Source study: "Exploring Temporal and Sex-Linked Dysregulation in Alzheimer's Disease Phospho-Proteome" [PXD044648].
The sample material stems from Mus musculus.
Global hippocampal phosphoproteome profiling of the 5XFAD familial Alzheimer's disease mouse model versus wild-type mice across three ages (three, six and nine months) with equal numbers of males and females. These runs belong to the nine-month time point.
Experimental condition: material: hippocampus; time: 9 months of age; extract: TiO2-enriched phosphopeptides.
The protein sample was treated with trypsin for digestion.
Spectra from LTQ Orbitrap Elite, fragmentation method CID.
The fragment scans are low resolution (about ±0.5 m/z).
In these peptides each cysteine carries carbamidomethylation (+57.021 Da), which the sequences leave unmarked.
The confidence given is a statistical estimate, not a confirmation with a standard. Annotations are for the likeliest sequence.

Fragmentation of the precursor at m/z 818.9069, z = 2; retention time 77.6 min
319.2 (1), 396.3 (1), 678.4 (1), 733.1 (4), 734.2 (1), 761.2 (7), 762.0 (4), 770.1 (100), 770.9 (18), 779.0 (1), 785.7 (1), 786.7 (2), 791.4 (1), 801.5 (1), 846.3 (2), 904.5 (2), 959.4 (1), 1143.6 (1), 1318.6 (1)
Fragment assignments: 733.1 = b5 | 770.1 = precursor-H3PO4²⁺
Suggested sequence: RS(+79.97)FVYVWKTWGK
How sure: uncertain
Other contenders: RSFVY(+79.97)VWKTWGK [outside chance]
The fragments leave the site open.